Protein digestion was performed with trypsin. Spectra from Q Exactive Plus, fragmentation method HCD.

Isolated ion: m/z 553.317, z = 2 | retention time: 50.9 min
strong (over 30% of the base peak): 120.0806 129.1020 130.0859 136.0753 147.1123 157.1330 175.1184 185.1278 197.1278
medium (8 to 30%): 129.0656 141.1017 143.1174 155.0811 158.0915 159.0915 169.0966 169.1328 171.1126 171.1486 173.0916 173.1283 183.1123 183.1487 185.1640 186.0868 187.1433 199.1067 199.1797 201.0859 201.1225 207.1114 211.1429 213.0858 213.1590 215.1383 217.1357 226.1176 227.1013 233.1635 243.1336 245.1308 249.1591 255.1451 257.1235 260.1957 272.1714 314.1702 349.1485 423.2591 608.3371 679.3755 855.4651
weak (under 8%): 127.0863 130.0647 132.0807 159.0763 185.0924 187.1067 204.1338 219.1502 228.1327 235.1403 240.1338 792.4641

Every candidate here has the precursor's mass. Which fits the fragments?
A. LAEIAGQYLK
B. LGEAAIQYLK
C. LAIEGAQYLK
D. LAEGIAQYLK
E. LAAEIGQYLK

Answer: A
Tally of matched b and y ions: 8 for A, 4 for B, 5 for C, 6 for D and 5 for E.

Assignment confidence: very high, 99%
Matched peaks: [(136.0753, "imm Y"), (185.1278, "b2"), (157.1330, "a2"), (129.1020, "y1-H2O"), (147.1123, "y1"), (130.0859, "y1-NH3"), (314.1702, "b3"), (679.3755, "y6"), (257.1235, "internal AGQ"), (608.3371, "y5"), (260.1957, "y2"), (423.2591, "y3"), (349.1485, "internal GQY"), (792.4641, "y7")]